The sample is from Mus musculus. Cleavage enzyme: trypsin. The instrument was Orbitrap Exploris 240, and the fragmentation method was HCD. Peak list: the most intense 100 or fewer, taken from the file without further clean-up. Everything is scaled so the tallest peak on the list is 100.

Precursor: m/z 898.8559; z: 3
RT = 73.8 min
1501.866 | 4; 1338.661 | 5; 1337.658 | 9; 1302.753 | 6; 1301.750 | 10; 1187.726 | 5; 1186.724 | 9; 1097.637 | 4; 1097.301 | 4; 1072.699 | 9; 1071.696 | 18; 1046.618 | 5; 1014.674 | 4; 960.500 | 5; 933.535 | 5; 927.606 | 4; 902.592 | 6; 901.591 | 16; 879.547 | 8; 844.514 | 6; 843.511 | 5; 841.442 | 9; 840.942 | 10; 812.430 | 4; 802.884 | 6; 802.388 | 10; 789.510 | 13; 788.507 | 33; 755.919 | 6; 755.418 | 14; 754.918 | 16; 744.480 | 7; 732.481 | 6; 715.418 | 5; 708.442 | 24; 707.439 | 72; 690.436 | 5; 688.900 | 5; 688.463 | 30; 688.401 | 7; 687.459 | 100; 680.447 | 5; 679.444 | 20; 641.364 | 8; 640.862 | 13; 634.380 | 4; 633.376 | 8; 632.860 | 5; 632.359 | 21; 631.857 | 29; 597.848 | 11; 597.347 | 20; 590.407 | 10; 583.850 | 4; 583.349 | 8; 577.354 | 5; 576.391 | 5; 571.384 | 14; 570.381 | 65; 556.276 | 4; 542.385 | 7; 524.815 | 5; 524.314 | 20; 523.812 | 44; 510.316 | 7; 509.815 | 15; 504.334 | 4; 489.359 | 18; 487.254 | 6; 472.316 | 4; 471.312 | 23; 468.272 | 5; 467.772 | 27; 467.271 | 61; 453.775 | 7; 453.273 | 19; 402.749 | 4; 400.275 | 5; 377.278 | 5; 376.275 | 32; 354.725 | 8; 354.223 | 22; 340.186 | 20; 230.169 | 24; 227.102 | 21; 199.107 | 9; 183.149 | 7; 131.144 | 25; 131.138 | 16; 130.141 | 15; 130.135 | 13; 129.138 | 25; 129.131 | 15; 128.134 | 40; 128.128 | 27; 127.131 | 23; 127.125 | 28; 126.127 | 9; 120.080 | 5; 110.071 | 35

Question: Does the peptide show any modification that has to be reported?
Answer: Yep: a TMT 6/10/11-plex tag on the N-terminus, deamidation on N13 and a TMT 6/10/11-plex tag on K21.

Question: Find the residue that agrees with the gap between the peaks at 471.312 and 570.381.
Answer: Observed difference: 99.069. Matching residue: valine (V). Residue mass: 99.068.

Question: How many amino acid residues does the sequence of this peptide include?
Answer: The peptide is 21 residues long.

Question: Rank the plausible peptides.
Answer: [+229.1629]-GIAVHPELFSIDN[+0.9840]GLLTPTLK[+229.1629] [very high]

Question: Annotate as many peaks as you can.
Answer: [(110.071, "immonium H"), (120.080, "immonium F"), (126.127, "reporter"), (127.125, "reporter"), (127.131, "reporter"), (128.128, "reporter"), (128.134, "reporter"), (129.131, "reporter"), (129.138, "reporter"), (130.135, "reporter"), (130.141, "reporter"), (131.138, "reporter"), (131.144, "reporter"), (199.107, "int TP"), (227.102, "int PE"), (230.169, "tag ion"), (340.186, "int PEL"), (354.223, "b5^2"), (354.725, "b5^2 M+1"), (376.275, "y1"), (377.278, "y1 M+1"), (400.275, "b2"), (402.749, "b6^2"), (467.271, "b7^2"), (467.772, "b7^2 M+1"), (468.272, "b7^2 M+2"), (471.312, "b3"), (472.316, "b3 M+1"), (487.254, "int PELF"), (489.359, "y2"), (523.812, "b8^2"), (524.314, "b8^2 M+1"), (524.815, "b8^2 M+2"), (542.385, "a4"), (570.381, "b4"), (571.384, "b4 M+1"), (590.407, "y3"), (597.347, "b9^2"), (597.848, "b9^2 M+1"), (631.857, "b10-H2O^2"), (632.359, "b10-H2O^2 M+1"), (632.860, "b10-H2O^2 M+2"), (640.862, "b10^2"), (641.364, "b10^2 M+1"), (679.444, "a5"), (680.447, "a5 M+1"), (687.459, "y4"), (688.401, "b11-H2O^2"), (688.463, "y4 M+1"), (688.900, "b11-H2O^2 M+1"), (707.439, "b5"), (708.442, "b5 M+1"), (754.918, "b12^2"), (755.418, "b12^2 M+1"), (755.919, "b12^2 M+2"), (788.507, "y5"), (789.510, "y5 M+1"), (812.430, "b13^2"), (840.942, "b14^2"), (841.442, "b14^2 M+1"), (901.591, "y6"), (902.592, "y6 M+1"), (933.535, "b7"), (1014.674, "y7"), (1046.618, "b8"), (1071.696, "y8"), (1072.699, "y8 M+1"), (1186.724, "y9"), (1187.726, "y9 M+1"), (1301.750, "y10"), (1302.753, "y10 M+1"), (1501.866, "y12")]

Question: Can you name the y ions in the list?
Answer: y1, y2, y3, y4, y5, y6, y7, y8, y9, y10 and y12.